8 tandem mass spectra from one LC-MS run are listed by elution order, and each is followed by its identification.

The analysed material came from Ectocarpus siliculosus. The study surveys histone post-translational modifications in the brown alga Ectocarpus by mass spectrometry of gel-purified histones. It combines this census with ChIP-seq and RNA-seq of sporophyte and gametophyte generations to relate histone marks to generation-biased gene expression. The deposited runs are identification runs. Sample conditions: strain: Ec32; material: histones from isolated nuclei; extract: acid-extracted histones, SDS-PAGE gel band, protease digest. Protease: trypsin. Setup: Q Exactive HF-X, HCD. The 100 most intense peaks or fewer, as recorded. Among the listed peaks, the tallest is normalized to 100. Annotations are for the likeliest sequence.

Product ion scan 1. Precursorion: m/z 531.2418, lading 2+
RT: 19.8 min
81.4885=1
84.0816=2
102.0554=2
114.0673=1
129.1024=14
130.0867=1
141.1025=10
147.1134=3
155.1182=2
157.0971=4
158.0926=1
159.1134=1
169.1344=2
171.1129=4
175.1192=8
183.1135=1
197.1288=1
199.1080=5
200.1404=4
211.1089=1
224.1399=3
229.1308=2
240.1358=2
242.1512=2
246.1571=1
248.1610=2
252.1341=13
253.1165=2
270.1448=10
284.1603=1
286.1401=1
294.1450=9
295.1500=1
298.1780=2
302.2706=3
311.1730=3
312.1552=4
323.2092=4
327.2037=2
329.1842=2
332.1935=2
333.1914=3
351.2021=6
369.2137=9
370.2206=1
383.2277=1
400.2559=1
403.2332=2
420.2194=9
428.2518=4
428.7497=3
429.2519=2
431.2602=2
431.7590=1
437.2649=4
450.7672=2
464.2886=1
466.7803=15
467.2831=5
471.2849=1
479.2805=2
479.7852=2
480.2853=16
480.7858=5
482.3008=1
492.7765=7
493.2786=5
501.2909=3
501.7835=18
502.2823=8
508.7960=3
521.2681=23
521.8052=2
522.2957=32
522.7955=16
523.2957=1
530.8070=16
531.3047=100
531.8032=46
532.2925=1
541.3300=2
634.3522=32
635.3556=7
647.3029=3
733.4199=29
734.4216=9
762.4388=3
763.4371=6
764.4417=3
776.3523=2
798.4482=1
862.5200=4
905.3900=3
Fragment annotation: 147.1134 -> y1 +K, 332.1935 -> y3 +NA, 403.2332 -> y4 +A, 647.3029 -> y6 +DE, 776.3523 -> y7 +E, 905.3900 -> y8 +E, 157.0971 -> b2 +GV, 286.1401 -> b3 +E, 130.0867 -> y1-NH3, 200.1404 -> y2-H2O, 129.1024 -> a2, 84.0816 -> imm. K-NH3, 102.0554 -> imm. E
Shortlist:
- GVEEDEANAK, strong

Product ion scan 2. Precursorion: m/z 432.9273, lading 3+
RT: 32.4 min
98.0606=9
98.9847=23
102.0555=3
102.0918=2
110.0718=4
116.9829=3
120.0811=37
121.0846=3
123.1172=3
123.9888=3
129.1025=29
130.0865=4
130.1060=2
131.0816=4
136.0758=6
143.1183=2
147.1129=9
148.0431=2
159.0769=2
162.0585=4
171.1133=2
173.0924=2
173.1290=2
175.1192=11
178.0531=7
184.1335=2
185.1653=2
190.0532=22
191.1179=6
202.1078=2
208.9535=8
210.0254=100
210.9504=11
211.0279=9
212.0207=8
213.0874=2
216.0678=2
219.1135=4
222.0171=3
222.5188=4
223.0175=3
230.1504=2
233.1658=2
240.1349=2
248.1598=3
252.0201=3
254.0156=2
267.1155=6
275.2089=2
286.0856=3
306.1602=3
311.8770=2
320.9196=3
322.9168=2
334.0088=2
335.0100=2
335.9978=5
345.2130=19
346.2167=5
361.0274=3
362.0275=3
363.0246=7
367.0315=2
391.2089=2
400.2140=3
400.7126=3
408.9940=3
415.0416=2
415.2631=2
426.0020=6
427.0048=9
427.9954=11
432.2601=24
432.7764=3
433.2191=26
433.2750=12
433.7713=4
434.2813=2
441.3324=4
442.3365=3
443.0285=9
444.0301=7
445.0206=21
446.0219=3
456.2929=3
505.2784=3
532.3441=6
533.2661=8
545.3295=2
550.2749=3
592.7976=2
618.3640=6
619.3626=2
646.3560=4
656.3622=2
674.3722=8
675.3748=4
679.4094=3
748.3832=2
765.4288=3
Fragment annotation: 147.1129 -> y1 +K, 275.2089 -> y2 +K, 532.3441 -> y5 +VGT, 679.4094 -> y6 +F, 505.2784 -> b4, 618.3640 -> b5 +L, 765.4288 -> b6 +F, 129.1025 -> y1-H2O, 130.0865 -> y1-NH3, 415.2631 -> y4-H2O, 240.1349 -> b2-NH3, 120.0811 -> b2-H2O 2+, 130.1060 -> y1-H2O isotope, 619.3626 -> b5 isotope
Shortlist:
- KQTFLFVGTKK, strong

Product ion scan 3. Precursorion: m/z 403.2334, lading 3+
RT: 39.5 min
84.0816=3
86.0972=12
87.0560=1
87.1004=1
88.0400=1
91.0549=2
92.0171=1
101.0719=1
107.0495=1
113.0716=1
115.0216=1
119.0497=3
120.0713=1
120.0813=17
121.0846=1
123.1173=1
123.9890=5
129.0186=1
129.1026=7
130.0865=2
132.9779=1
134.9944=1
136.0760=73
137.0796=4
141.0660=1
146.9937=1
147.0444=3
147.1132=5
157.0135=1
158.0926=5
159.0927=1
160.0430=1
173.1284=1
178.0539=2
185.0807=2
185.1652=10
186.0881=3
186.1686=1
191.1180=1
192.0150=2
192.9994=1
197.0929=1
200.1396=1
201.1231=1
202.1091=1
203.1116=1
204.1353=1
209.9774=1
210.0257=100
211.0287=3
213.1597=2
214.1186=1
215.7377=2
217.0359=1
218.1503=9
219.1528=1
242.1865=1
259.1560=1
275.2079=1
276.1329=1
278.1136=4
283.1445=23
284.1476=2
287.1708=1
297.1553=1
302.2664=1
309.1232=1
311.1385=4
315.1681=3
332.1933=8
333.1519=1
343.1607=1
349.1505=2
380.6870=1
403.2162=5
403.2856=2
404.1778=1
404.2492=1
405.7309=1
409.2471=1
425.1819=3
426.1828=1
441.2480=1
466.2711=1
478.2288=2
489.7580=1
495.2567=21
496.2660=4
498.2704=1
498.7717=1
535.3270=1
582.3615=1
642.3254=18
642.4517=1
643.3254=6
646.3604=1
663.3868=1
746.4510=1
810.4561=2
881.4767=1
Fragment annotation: 147.1132 -> y1 +K, 275.2079 -> y2 +K, 535.3270 -> y4 +M(ox)L, 663.3868 -> y5 +Q, 332.1933 -> y5 2+, 810.4561 -> y6 +F, 405.7309 -> y6 2+, 441.2480 -> y7 2+ +A, 498.2704 -> y8 2+ +N, 213.1597 -> b2 +LV, 129.1026 -> y1-H2O, 130.0865 -> y1-NH3, 646.3604 -> y5-NH3, 746.4510 -> y6-CH4SO, 409.2471 -> y7-CH4SO 2+, 466.2711 -> y8-CH4SO 2+, 489.7580 -> y8-NH3 2+, 185.1652 -> a2, 84.0816 -> imm. K-NH3, 86.0972 -> imm. L/I, 87.0560 -> imm. N, 101.0719 -> imm. Q, 120.0813 -> imm. F, 87.1004 -> imm. L/I isotope, 121.0846 -> imm. F isotope, 186.1686 -> a2 isotope, 498.7717 -> y8 2+ isotope
Shortlist:
- LVNAFQM(ox)LKK, strong

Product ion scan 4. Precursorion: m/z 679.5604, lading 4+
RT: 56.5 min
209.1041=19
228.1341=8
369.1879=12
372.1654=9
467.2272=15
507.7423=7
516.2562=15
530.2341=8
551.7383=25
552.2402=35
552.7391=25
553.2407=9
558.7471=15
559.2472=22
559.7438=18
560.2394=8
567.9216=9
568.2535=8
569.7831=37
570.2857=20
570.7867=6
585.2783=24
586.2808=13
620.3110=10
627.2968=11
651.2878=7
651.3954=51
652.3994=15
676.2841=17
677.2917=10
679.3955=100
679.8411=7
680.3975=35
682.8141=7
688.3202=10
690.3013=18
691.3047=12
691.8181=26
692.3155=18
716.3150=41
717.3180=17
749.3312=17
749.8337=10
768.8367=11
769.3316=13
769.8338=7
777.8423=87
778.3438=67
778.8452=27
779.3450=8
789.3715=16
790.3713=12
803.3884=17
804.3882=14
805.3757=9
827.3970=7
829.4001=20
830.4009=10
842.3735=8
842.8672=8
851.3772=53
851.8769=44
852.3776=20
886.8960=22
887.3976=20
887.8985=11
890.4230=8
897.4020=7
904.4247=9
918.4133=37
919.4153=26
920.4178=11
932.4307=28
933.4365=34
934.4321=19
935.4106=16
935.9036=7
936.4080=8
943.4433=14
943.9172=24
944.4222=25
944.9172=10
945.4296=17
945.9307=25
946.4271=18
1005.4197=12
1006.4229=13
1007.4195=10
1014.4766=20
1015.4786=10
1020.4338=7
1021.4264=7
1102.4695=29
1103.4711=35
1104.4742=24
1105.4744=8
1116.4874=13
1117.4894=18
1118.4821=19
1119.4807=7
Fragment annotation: 620.3110 -> y5, 569.7831 -> y10 2+, 627.2968 -> y11 2+ +D, 691.8181 -> y12 2+ +E, 749.3312 -> y13 2+ +D, 777.8423 -> y14 2+ +G, 851.3772 -> y15 2+ +F, 567.9216 -> y15 3+, 886.8960 -> y16 2+ +A, 943.9172 -> y17 2+ +N, 209.1041 -> b2 +AH, 372.1654 -> b3 +Y, 530.2341 -> b5 +TG, 716.3150 -> b6 +W, 829.4001 -> b7 +L, 943.4433 -> b8 +N, 1014.4766 -> b9 +A, 507.7423 -> b9 2+, 516.2562 -> y4-NH3, 682.8141 -> y12-H2O 2+, 768.8367 -> y14-H2O 2+, 769.3316 -> y14-NH3 2+, 842.3735 -> y15-H2O 2+, 935.4106 -> y17-NH3 2+, 688.3202 -> a6, 228.1341 -> internal-LN, 568.2535 -> y15 3+ isotope, 570.2857 -> y10 2+ isotope, 570.7867 -> y10 2+ 2nd isotope, 692.3155 -> y12 2+ isotope, 717.3180 -> b6 isotope, 749.8337 -> y13 2+ isotope, 769.8338 -> y14-NH3 2+ isotope, 778.3438 -> y14 2+ isotope, 778.8452 -> y14 2+ 2nd isotope, 779.3450 -> y14 2+ 3rd isotope, 830.4009 -> b7 isotope, 851.8769 -> y15 2+ isotope, 852.3776 -> y15 2+ 2nd isotope, 887.3976 -> y16 2+ isotope, 887.8985 -> y16 2+ 2nd isotope, 944.4222 -> y17 2+ isotope, 944.9172 -> y17 2+ 2nd isotope, 1015.4786 -> b9 isotope
Shortlist:
- AHYTGWLNAFGDEDGAKFDSSRDR, very strong

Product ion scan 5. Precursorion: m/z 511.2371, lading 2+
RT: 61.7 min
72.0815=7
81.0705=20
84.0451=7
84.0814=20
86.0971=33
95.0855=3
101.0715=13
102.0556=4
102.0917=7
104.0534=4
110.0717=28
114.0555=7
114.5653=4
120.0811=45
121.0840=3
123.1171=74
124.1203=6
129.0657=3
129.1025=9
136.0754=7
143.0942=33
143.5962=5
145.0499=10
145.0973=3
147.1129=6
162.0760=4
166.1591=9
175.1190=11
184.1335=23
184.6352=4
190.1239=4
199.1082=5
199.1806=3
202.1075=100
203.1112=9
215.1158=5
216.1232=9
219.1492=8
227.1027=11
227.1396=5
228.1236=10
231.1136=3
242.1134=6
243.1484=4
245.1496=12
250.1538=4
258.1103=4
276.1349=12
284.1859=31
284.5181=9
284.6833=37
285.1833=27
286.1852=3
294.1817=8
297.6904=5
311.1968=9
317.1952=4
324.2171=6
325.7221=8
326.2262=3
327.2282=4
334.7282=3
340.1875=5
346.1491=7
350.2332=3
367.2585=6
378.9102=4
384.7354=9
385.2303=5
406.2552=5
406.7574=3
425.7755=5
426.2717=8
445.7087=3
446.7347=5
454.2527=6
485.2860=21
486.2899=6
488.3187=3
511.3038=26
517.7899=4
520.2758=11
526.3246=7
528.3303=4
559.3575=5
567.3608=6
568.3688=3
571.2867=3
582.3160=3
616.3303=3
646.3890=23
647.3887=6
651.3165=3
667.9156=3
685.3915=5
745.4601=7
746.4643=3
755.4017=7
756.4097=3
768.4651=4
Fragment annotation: 147.1129 -> y1 +K, 294.1817 -> y2 +F, 520.2758 -> y4 +PE, 651.3165 -> y5 +M, 114.0555 -> b1 +(ac)-A, 242.1134 -> b2 +Q, 129.1025 -> y1-H2O, 445.7087 -> y7-H2O 2+, 84.0451 -> imm. E-H2O, 84.0814 -> imm. K-NH3, 101.0715 -> imm. Q, 102.0556 -> imm. E, 104.0534 -> imm. M, 120.0811 -> imm. F, 121.0840 -> imm. F isotope
Shortlist:
- (ac)-AQEMPEFK, strong

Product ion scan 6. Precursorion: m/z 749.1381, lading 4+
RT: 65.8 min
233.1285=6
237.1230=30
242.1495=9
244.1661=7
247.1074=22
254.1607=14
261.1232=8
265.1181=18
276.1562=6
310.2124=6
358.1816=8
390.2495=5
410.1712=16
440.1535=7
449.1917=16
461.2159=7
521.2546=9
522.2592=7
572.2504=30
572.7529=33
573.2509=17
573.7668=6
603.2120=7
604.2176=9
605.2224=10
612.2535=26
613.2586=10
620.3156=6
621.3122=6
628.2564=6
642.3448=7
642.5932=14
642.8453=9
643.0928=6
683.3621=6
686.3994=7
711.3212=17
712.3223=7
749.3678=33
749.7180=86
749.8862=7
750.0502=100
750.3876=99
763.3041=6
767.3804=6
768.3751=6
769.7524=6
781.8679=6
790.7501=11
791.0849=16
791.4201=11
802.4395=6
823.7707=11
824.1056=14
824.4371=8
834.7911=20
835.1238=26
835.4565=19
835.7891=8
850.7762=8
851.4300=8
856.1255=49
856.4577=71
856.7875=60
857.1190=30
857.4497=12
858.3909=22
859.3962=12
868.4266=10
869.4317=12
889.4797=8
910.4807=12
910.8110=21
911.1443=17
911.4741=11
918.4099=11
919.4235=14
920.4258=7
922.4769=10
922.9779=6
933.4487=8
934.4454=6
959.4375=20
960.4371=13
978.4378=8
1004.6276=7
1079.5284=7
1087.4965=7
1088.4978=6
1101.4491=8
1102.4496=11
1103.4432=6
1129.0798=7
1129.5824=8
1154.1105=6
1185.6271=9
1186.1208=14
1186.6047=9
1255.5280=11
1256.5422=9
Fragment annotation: 276.1562 -> y2 +EK, 763.3041 -> y6, 978.4378 -> y8 +SK, 781.8679 -> y13 2+, 1129.0798 -> y19 2+, 1185.6271 -> y20 2+ +L, 790.7501 -> y20 3+, 823.7707 -> y21 3+ +V, 856.1255 -> y22 3+ +P, 642.3448 -> y22 4+, 910.4807 -> y23 3+ +Y, 265.1181 -> b2 +YT, 247.1074 -> b2-H2O, 410.1712 -> b3-H2O, 237.1230 -> a2, 310.2124 -> internal-PVL, 642.5932 -> y22 4+ isotope, 642.8453 -> y22 4+ 2nd isotope, 643.0928 -> y22 4+ 3rd isotope, 791.0849 -> y20 3+ isotope, 791.4201 -> y20 3+ 2nd isotope, 824.1056 -> y21 3+ isotope, 824.4371 -> y21 3+ 2nd isotope, 856.4577 -> y22 3+ isotope, 856.7875 -> y22 3+ 2nd isotope, 857.1190 -> y22 3+ 3rd isotope, 910.8110 -> y23 3+ isotope, 911.1443 -> y23 3+ 2nd isotope, 911.4741 -> y23 3+ 3rd isotope, 1129.5824 -> y19 2+ isotope, 1186.1208 -> y20 2+ isotope
Shortlist:
- YTYPVLTQLRPVPLVQM(ox)SKNDEEEK, very strong

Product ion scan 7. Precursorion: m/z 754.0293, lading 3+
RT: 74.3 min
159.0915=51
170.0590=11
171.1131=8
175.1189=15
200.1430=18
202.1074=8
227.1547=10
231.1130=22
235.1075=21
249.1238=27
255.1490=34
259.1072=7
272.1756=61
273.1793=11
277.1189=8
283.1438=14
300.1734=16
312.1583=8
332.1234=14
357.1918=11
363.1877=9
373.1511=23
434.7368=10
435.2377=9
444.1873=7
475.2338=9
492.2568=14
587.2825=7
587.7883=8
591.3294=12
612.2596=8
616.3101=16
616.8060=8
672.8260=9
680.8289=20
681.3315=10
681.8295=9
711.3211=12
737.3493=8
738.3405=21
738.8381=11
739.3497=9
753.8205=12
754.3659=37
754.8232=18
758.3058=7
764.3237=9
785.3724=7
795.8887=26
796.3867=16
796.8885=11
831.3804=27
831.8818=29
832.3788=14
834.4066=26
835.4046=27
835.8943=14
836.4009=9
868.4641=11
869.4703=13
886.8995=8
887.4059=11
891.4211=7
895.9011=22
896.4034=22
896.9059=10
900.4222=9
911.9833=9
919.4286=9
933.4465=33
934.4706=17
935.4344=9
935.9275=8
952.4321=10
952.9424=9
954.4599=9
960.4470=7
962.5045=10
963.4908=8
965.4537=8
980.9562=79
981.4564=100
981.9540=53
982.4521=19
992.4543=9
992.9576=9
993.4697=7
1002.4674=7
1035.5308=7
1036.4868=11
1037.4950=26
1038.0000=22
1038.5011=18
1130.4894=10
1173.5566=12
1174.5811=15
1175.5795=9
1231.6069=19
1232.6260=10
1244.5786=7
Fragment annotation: 175.1189 -> y1 +R, 492.2568 -> y4 +GPY, 591.3294 -> y5 +V, 834.4066 -> y8 +GGE, 962.5045 -> y9 +K, 1174.5811 -> y11 +PD, 587.7883 -> y11 2+, 1231.6069 -> y12 +G, 616.3101 -> y12 2+, 680.8289 -> y13 2+ +E, 738.3405 -> y14 2+ +D, 831.3804 -> y15 2+ +W, 895.9011 -> y16 2+ +E, 952.4321 -> y17 2+ +L, 980.9562 -> y18 2+ +G, 1037.4950 -> y19 2+ +L, 300.1734 -> b2 +WL, 357.1918 -> b3 +G, 900.4222 -> b7, 475.2338 -> y4-NH3, 886.8995 -> y16-H2O 2+, 272.1756 -> a2, 171.1131 -> internal-LG, 159.0915 -> imm. W, 273.1793 -> a2 isotope, 616.8060 -> y12 2+ isotope, 681.3315 -> y13 2+ isotope, 681.8295 -> y13 2+ 2nd isotope, 738.8381 -> y14 2+ isotope, 831.8818 -> y15 2+ isotope, 832.3788 -> y15 2+ 2nd isotope, 835.4046 -> y8 isotope, 836.4009 -> y8 2nd isotope, 887.4059 -> y16-H2O 2+ isotope, 896.4034 -> y16 2+ isotope, 896.9059 -> y16 2+ 2nd isotope, 981.4564 -> y18 2+ isotope, 981.9540 -> y18 2+ 2nd isotope, 982.4521 -> y18 2+ 3rd isotope, 1038.0000 -> y19 2+ isotope, 1038.5011 -> y19 2+ 2nd isotope, 1175.5795 -> y11 isotope
Shortlist:
- WLGLEWDEGPDKGGEVGPYR, very strong
Further peaks fit a co-eluting peptide: EFNAETFTFHADIC(cam)TLSEK [z=3] - 277.1189 -> b2, 363.1877 -> y3, 737.3493 -> y6, 965.4537 -> y8, 1173.5566 -> y10

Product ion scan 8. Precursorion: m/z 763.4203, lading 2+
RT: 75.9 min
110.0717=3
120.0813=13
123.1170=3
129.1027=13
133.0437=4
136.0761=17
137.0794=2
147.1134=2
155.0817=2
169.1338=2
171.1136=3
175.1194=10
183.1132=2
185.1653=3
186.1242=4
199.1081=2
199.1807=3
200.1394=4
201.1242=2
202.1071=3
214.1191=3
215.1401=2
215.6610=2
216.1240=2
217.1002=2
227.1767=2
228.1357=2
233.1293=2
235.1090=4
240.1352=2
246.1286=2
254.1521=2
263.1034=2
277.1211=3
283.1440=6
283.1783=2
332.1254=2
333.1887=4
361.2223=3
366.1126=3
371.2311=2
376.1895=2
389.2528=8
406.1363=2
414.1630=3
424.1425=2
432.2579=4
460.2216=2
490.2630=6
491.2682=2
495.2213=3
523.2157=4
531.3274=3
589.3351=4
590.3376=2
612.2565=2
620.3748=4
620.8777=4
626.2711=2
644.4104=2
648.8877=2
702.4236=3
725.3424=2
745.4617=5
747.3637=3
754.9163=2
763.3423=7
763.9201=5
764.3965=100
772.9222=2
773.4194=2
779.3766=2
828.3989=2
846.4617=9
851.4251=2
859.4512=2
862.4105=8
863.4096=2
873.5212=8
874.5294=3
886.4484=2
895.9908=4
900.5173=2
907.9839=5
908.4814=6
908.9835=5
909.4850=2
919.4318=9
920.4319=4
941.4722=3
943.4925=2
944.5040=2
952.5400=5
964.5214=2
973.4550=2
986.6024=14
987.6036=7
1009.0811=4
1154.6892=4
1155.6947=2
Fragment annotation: 175.1194 -> y1 +R, 333.1887 -> y3 +TG, 432.2579 -> y4 +V, 531.3274 -> y5 +V, 644.4104 -> y6 +L, 745.4617 -> y7 +T, 873.5212 -> y8 +Q, 986.6024 -> y9 +L, 620.3748 -> y12 2+ +PGV, 648.8877 -> y13 2+ +G, 424.1425 -> b5-NH3, 523.2157 -> b6-NH3, 754.9163 -> precursor-NH3 2+, 254.1521 -> internal-PGV, 620.8777 -> y12 2+ isotope, 874.5294 -> y8 isotope, 987.6036 -> y9 isotope
Shortlist:
- DNGPGVLQTLVVTGR, very strong